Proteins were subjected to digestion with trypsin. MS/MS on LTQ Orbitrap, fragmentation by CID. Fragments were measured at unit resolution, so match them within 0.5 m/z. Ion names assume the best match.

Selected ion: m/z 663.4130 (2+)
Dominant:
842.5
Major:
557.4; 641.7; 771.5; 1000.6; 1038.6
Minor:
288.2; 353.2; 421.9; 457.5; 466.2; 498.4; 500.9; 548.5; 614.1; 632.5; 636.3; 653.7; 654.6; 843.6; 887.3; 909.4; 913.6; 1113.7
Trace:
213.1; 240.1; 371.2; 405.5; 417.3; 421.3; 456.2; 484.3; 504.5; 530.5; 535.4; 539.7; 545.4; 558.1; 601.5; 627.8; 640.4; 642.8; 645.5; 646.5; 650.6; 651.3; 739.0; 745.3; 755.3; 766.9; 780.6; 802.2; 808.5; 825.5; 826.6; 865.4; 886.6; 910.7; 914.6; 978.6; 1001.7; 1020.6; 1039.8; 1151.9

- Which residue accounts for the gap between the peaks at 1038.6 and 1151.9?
  The spacing comes out at 113.3. That corresponds to leucine or isoleucine (L/I), residue mass 113.1.

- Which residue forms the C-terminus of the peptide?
  It is arginine (R).

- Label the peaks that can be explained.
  {"288.2": "y2 +LR", "417.3": "y3 +E", "545.4": "y4 +K", "632.5": "y5 +S", "842.5": "y7 +PL", "421.9": "y7^2", "913.6": "y8 +A", "1000.6": "y9 +S", "500.9": "y9^2", "1113.7": "y10 +L", "557.4": "y10^2", "614.1": "y11^2 +L", "213.1": "b2 +VL", "484.3": "b5 +LSA", "1038.6": "b10", "1151.9": "b11 +L", "825.5": "y7-NH3", "466.2": "b5-H2O", "1020.6": "b10-H2O", "654.6": "p-H2O^2", "843.6": "y7+i", "914.6": "y8+i", "1001.7": "y9+i", "1039.8": "b10+i"}

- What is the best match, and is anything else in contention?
  VLLSAPLSKELR [0.99]